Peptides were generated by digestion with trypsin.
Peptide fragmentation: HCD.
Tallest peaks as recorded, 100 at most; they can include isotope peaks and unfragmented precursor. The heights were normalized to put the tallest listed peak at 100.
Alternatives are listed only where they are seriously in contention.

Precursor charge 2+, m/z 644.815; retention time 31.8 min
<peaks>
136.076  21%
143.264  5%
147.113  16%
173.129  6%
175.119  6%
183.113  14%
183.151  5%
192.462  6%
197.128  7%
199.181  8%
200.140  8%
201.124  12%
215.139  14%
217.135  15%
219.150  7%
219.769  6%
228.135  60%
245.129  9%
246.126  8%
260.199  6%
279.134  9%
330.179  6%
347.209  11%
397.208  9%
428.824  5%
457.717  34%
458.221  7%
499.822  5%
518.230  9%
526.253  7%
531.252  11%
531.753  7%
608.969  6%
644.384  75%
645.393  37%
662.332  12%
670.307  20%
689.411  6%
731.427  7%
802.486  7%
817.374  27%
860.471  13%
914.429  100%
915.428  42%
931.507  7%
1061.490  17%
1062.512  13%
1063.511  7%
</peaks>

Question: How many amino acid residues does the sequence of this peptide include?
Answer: A total of 12 residues.

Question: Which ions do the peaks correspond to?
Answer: 136.076: immonium Y, 147.113: y1, 200.140: a3, 217.135: internal-FP-CO, 228.135: b3, 245.129: internal-FP, 397.208: y3, 457.717: y8++, 458.221: y8++ isotope, 526.253: y4, 531.252: y9++, 531.753: y9++ isotope, 670.307: y6, 817.374: y7, 914.429: y8, 915.428: y8 isotope, 1061.490: y9

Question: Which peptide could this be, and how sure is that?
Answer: AGVFPFGSESYK
Confidence in the match: high, 99%

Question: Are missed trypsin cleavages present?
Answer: None.

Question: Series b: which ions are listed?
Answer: b3.